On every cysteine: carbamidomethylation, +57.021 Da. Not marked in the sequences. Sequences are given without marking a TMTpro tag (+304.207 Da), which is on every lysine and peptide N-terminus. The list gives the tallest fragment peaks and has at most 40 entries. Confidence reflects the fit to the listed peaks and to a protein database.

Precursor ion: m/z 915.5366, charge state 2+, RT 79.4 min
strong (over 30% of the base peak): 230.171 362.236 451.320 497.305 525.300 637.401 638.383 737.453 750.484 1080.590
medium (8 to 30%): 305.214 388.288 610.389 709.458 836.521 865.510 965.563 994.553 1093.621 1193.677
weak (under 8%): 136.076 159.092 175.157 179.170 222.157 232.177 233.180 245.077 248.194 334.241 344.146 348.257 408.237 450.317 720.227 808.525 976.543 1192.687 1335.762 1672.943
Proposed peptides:
- GYIVVEDLWK: 0.99
Modified residues: only the fixed ones
Bond coverage: 9 of 9
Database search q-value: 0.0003
From protein: MICOS complex subunit (Apoo, M0R7V3)
Taxon: Rattus norvegicus
Order not shown by the fragments: none
Fragment assignments:
ion	m/z
Imm-Y	136.076
Imm-W	159.092
int ED	245.077
tag ion	305.214
a1	334.241
int VED	344.146
b1	362.236
y1	451.320
a2	497.305
b2	525.300
a3	610.389
y2	637.401
b3	638.383
a4	709.458
b4	737.453
y3	750.484
a5	808.525
b5	836.521
y4	865.510
b6	965.563
y5-18	976.543
y5	994.553
b7	1080.590
y6	1093.621
y7	1192.687
b8	1193.677

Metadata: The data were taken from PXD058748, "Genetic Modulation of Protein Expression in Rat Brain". Source species: Rattus norvegicus. Recorded for this sample: material: whole brain. The protein sample was treated with trypsin for digestion. The fragmentation method was HCD, and the measurements were made on Orbitrap Fusion.